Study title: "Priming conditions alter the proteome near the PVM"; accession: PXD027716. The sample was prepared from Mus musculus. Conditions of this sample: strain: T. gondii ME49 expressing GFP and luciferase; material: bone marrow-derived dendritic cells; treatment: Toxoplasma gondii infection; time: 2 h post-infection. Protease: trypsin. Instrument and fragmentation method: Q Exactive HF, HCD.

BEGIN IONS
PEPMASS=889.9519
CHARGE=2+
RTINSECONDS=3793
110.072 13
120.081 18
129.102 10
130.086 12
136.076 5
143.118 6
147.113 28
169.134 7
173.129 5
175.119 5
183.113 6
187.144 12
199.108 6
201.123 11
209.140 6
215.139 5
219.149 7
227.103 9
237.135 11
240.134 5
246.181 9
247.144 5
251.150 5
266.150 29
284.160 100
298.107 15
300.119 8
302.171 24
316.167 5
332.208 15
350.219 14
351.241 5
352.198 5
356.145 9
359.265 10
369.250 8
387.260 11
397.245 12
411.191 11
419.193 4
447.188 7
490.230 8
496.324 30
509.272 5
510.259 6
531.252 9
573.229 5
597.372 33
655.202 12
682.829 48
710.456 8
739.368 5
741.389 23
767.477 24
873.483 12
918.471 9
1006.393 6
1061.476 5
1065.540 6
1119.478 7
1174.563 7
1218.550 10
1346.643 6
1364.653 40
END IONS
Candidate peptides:
- LSTLPSDFC[Trioxidation]GLTHLVK | probable
Chemical formula: C78H127N19O26S; Calculated monoisotopic mass: 1777.8920 Da; Precursor mass error: -1.6 ppm; Species: Mus musculus; Precursor neutral mass: 1777.889 Da; Residues whose order the peaks leave open: L1-S2, P5-D7
Peak identities: y1 147.113, y2 246.181, y3 359.265, y4 496.324, y5 597.372, y6 710.456, y7 767.477, y8 918.471, y9 1065.540, y12 1364.653, y12++ 682.829, y13++ 739.368, b2 201.123, b3 302.171, y1-H2O 129.102, y1-NH3 130.086, y12-H2O 1346.643, b2-H2O 183.113, b3-H2O 284.160, b4-H2O 397.245, a2 173.129, TL-CO internal 187.144, TL internal 215.139, HL internal 251.150, PSD internal 300.119, HLV internal 350.219, LTH internal 352.198, PSDF internal 447.188, PSDFC[Trioxidation]G internal 655.202, immonium H 110.072, immonium F 120.081